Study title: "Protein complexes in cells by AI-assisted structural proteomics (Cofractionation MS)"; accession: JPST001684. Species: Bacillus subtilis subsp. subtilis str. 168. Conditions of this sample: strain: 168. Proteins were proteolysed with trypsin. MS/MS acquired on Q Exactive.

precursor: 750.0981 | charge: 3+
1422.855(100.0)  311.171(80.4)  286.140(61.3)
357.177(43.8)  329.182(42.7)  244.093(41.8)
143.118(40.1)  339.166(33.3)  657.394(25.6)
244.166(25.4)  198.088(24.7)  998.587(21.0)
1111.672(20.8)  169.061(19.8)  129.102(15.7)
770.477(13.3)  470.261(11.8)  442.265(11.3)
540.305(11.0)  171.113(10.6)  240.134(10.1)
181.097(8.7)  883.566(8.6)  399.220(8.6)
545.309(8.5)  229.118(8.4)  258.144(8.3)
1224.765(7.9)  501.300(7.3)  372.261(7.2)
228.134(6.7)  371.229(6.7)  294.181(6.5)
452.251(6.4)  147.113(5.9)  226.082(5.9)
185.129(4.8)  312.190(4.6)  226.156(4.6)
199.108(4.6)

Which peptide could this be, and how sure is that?
EGGILGDLAPTLLDLLGVEKPK
Estimated probability: 99%

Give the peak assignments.
129.102 -> y1-H2O, 143.118 -> GI-CO internal, 147.113 -> y1, 169.061 -> b2-H2O, 171.113 -> GI internal, 181.097 -> PT-H2O internal, 185.129 -> LA internal, 199.108 -> PT internal, 226.082 -> b3-H2O, 226.156 -> y2-H2O, 228.134 -> GGI internal, 229.118 -> DL internal, 240.134 -> EK-H2O internal, 244.093 -> b3, 244.166 -> y2, 258.144 -> EK internal, 286.140 -> LGD internal, 294.181 -> PTL-H2O internal, 312.190 -> PTL internal, 329.182 -> a4, 339.166 -> b4-H2O, 357.177 -> b4, 372.261 -> y3, 399.220 -> ILGD internal, 442.265 -> a5, 452.251 -> b5-H2O, 470.261 -> b5, 501.300 -> y4, 540.305 -> PTLLD internal, 657.394 -> y6, 770.477 -> y7, 883.566 -> y8, 998.587 -> y9, 1111.672 -> y10, 1224.765 -> y11, 1422.855 -> y13

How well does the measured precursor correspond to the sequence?
The computed m/z is 750.0981; the error is therefore -0.1 ppm.

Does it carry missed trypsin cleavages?
None present.